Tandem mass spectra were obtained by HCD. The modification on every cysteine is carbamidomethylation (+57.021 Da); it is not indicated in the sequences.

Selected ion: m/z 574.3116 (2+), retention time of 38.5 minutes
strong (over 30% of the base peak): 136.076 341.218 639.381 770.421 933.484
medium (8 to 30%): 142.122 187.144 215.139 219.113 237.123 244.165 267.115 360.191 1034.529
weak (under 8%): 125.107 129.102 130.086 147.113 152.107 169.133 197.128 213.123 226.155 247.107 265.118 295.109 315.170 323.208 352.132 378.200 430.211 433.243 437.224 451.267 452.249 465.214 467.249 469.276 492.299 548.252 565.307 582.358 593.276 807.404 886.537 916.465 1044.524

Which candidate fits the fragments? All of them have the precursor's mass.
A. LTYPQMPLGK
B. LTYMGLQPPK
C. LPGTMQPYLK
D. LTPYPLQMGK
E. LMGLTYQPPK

LTYMGLQPPK (B).

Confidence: 0.99
Peak identities: 147.113 [y1]; 244.165 [y2]; 341.218 [y3]; 469.276 [y4]; 582.358 [y5]; 639.381 [y6]; 770.421 [y7]; 933.484 [y8]; 467.249 [y8++]; 1034.529 [y9]; 215.139 [b2]; 378.200 [b3]; 807.404 [b7]; 129.102 [y1-H2O]; 130.086 [y1-NH3]; 226.155 [y2-H2O]; 323.208 [y3-H2O]; 451.267 [y4-H2O]; 452.249 [y4-NH3]; 916.465 [y8-NH3]; 197.128 [b2-H2O]; 360.191 [b3-H2O]; 548.252 [b5-H2O]; 187.144 [a2]; 565.307 [prec-H2O++]; 237.123 [int TY-CO]; 247.107 [int TY-H2O]; 265.118 [int TY]; 267.115 [int YM-CO]; 295.109 [int YM]; 352.132 [int YMG]; 430.211 [int MGLQ]; 465.214 [int YMGL]; 136.076 [imm Y]